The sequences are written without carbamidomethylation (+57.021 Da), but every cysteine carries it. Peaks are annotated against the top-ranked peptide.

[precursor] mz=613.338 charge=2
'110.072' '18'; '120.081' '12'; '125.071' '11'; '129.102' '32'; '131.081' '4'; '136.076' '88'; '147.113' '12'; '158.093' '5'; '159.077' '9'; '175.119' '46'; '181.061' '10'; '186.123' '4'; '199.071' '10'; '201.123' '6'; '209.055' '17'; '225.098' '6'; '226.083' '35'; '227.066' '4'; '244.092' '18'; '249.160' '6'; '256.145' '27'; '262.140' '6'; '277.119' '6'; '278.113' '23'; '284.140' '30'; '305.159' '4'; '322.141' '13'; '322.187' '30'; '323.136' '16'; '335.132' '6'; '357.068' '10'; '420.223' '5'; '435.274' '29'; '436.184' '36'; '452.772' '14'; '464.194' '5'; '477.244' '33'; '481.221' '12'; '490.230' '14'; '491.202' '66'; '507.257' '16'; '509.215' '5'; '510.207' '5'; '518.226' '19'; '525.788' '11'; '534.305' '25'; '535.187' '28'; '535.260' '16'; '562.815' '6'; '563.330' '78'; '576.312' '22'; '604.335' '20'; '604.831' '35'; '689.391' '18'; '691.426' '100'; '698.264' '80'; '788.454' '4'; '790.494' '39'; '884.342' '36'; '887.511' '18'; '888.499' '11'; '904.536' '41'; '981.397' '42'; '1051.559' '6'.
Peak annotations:
m/z 120.081: imm F
m/z 131.081: a2
m/z 136.076: imm Y
m/z 158.093: y1-NH3
m/z 159.077: b2
m/z 175.119: y1
m/z 278.113: int YN
m/z 305.159: y2-NH3
m/z 322.141: b3
m/z 322.187: y2
m/z 335.132: int GYN
m/z 435.274: y3
m/z 436.184: b4
m/z 452.772: y7^2
m/z 518.226: b5-NH3
m/z 525.788: y8-NH3^2
m/z 534.305: y8^2
m/z 562.815: y9^2
m/z 563.330: y4
m/z 604.335: prec-H2O^2
m/z 604.831: prec-NH3^2
m/z 691.426: y5
m/z 790.494: y6
m/z 887.511: y7-NH3
m/z 904.536: y7
m/z 1051.559: b9
Sequence: TGYNVKQLFR 0.99
Matched intensity: 50%
Bonds covered: 9 of 9
From protein: Ras-related protein Rab-6B (RAB6B, Q9NRW1)
Species: Homo sapiens
Measured neutral mass: 1224.661 Da

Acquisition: Origin (species): Homo sapiens. The digesting enzyme was trypsin. Note that fragmentation was by HCD.